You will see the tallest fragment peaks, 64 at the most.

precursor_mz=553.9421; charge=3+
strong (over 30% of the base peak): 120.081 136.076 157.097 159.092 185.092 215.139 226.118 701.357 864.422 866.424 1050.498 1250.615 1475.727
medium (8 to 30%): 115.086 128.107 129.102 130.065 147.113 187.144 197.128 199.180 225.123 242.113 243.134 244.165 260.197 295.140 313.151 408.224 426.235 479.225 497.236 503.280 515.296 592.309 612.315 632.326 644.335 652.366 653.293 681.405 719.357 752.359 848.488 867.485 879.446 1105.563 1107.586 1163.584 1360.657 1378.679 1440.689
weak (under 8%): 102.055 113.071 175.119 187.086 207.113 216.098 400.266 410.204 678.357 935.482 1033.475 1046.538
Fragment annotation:
102.055: imm. E
129.102: y1-H2O
136.076: imm. Y
147.113: y1
157.097: a2
159.092: imm. W
185.092: b2
216.098: internal QS
226.118: internal PQ
244.165: y2
295.140: internal PQS-H2O
313.151: internal PQS
400.266: y3
410.204: b4
426.235: internal PQSI
479.225: b5-H2O
497.236: b5
515.296: y4
592.309: b6-H2O
612.315: internal PQSIW
644.335: y5
701.357: y6
864.422: y7
1033.475: y8-NH3
1050.498: y8
1163.584: y9
1250.615: y10
1360.657: y11-H2O
1378.679: y11
1475.727: y12
Proposed sequence: (+26)-SAPQSIWYGEDRPK
Posterior probability: 0.80
Could also be: something else - 0.20

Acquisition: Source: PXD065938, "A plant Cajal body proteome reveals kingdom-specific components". The sample comes from Nicotiana benthamiana. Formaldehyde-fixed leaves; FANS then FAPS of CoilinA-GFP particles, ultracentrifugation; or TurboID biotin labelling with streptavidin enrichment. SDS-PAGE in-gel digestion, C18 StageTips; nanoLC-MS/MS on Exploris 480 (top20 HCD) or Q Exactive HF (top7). Sample details: material: leaf nuclear fractions and isolated Cajal bodies; extract: fluorescence-activated sorted nuclei and particles, crosslink reversed; method: label-free, Orbitrap Exploris 480, top20 HCD; pooled peak list. Digestion: trypsin. Charge deconvolution was applied to those fragments whose charge was readable.